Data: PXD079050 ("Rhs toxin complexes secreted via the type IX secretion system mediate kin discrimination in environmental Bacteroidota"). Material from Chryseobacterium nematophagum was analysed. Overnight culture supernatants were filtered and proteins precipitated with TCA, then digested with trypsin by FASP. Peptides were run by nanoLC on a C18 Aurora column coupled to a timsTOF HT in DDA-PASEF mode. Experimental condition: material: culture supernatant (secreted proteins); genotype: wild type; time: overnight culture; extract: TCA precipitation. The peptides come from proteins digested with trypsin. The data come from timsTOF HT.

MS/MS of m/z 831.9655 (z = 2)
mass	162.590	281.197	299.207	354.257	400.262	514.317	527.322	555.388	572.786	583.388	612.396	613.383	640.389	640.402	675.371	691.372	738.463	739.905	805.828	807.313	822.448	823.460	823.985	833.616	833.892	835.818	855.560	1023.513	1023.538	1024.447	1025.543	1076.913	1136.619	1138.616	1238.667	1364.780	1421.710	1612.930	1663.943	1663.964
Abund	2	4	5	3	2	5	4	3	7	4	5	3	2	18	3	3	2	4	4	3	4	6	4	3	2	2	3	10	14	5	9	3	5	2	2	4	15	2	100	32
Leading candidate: GKIEVIPSKPHSSQR (uncertain)
Labelled peaks: b3-18 = 281.197 | b3 = 299.207 | b5 = 527.322 | b6 = 640.402 | parent-17^2 = 823.460 | y9 = 1023.538 | y10 = 1136.619